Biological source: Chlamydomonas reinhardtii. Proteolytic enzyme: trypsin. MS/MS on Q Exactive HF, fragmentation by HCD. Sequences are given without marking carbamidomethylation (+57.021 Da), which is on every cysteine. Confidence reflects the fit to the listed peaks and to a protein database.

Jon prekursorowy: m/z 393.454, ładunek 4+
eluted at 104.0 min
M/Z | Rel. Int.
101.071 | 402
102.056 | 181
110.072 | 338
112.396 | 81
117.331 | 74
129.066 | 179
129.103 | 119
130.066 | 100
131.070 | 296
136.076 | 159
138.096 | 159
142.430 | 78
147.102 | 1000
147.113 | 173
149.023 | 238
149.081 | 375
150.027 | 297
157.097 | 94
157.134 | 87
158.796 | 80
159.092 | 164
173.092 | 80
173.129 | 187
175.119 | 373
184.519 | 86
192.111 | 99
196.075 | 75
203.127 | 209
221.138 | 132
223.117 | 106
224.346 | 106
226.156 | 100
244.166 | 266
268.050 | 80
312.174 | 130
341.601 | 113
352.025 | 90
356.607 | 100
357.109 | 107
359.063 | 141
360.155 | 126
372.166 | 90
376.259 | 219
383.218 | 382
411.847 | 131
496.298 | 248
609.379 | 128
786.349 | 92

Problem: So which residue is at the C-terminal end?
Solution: It is arginine (R).

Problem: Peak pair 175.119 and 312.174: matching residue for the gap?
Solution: The difference is 137.055, which corresponds to histidine (H), residue mass 137.059.

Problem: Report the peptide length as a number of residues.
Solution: Number of residues: 13.

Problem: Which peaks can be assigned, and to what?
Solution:
175.119 → y(1) +R
312.174 → y(2) +H
383.218 → y(3) +A
192.111 → y(3)^2
496.298 → y(4) +L
609.379 → y(5) +L
129.066 → b(2) +GA
101.071 → a(2)
372.166 → int(AYH)
102.056 → E immonium
110.072 → H immonium
136.076 → Y immonium
159.092 → W immonium

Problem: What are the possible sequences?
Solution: {"GAEAYHFWLLAHR": "secure, 99%"}

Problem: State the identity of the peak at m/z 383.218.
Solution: The ion observed at m/z 383.218 is y(3). It represents the last 3 residues (AHR), charge 1+.

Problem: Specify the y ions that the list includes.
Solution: y1, y2, y3, y4 and y5.

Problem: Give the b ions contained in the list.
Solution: b2.

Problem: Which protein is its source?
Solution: Intraflagellar transport protein 121 (CHLRE_11g475000v5, A8JFR3), residues 1026 to 1038.